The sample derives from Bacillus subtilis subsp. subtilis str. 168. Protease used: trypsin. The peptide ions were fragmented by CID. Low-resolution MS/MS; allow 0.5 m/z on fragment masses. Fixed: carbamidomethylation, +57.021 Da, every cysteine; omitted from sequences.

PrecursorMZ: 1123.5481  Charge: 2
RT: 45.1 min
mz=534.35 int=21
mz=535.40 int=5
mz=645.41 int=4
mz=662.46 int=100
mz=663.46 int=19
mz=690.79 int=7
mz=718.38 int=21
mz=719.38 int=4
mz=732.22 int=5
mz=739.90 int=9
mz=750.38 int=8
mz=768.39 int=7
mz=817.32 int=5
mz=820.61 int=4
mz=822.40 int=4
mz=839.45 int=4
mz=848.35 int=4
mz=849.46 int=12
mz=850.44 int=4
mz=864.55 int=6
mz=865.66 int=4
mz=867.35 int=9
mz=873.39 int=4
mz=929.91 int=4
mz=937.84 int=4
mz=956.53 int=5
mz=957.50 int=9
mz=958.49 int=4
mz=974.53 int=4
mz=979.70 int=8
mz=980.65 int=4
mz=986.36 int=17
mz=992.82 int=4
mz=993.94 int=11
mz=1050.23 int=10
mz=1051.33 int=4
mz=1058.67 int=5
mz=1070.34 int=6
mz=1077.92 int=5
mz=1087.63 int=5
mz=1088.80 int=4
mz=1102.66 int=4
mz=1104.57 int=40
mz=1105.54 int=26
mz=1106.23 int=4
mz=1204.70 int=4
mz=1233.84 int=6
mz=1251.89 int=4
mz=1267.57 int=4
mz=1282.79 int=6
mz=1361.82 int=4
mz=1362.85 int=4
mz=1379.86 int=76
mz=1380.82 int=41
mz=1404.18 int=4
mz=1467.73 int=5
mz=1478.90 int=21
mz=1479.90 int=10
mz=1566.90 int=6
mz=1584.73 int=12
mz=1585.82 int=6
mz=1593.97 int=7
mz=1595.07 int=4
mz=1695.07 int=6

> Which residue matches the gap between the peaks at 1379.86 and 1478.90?
The step is 99.04; valine (V) has residue mass 99.07 and matches it.

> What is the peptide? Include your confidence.
CDIYTDVPGVFTTDPRYVK
P(correct): 0.99

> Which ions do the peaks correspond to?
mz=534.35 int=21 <b4-H2O>
mz=535.40 int=5 <b4-H2O+i>
mz=645.41 int=4 <y5-NH3>
mz=662.46 int=100 <y5>
mz=663.46 int=19 <y5+i>
mz=690.79 int=7 <n/a>
mz=718.38 int=21 <n/a>
mz=719.38 int=4 <n/a>
mz=732.22 int=5 <n/a>
mz=739.90 int=9 <y13²⁺>
mz=750.38 int=8 <b6-H2O>
mz=768.39 int=7 <b6>
mz=817.32 int=5 <n/a>
mz=820.61 int=4 <n/a>
mz=822.40 int=4 <n/a>
mz=839.45 int=4 <a7>
mz=848.35 int=4 <n/a>
mz=849.46 int=12 <b7-H2O>
mz=850.44 int=4 <n/a>
mz=864.55 int=6 <n/a>
mz=865.66 int=4 <n/a>
mz=867.35 int=9 <b7>
mz=873.39 int=4 <n/a>
mz=929.91 int=4 <n/a>
mz=937.84 int=4 <n/a>
mz=956.53 int=5 <n/a>
mz=957.50 int=9 <n/a>
mz=958.49 int=4 <n/a>
mz=974.53 int=4 <n/a>
mz=979.70 int=8 <y8>
mz=980.65 int=4 <y8+i>
mz=986.36 int=17 <y17²⁺>
mz=992.82 int=4 <n/a>
mz=993.94 int=11 <n/a>
mz=1050.23 int=10 <n/a>
mz=1051.33 int=4 <n/a>
mz=1058.67 int=5 <n/a>
mz=1070.34 int=6 <n/a>
mz=1077.92 int=5 <n/a>
mz=1087.63 int=5 <n/a>
mz=1088.80 int=4 <n/a>
mz=1102.66 int=4 <b10-H2O>
mz=1104.57 int=40 <n/a>
mz=1105.54 int=26 <n/a>
mz=1106.23 int=4 <n/a>
mz=1204.70 int=4 <n/a>
mz=1233.84 int=6 <n/a>
mz=1251.89 int=4 <n/a>
mz=1267.57 int=4 <b11>
mz=1282.79 int=6 <y11>
mz=1361.82 int=4 <y12-H2O>
mz=1362.85 int=4 <y12-NH3>
mz=1379.86 int=76 <y12>
mz=1380.82 int=41 <y12+i>
mz=1404.18 int=4 <n/a>
mz=1467.73 int=5 <n/a>
mz=1478.90 int=21 <y13>
mz=1479.90 int=10 <y13+i>
mz=1566.90 int=6 <b14-H2O>
mz=1584.73 int=12 <b14>
mz=1585.82 int=6 <b14+i>
mz=1593.97 int=7 <y14>
mz=1595.07 int=4 <y14+i>
mz=1695.07 int=6 <y15>

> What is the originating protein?
Aspartokinase 2 (lysC, P08495), residues 169 to 187.

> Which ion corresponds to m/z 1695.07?
m/z: 1695.07 | Ion: y15 | Description: the last 15 residues (TDVPGVFTTDPRYVK), charge 1+

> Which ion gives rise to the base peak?
The identity of the m/z 662.46 peak is y5: the last 5 residues (PRYVK), charge 1+.

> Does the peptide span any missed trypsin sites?
Cleavage did not occur after R16; the total is 1.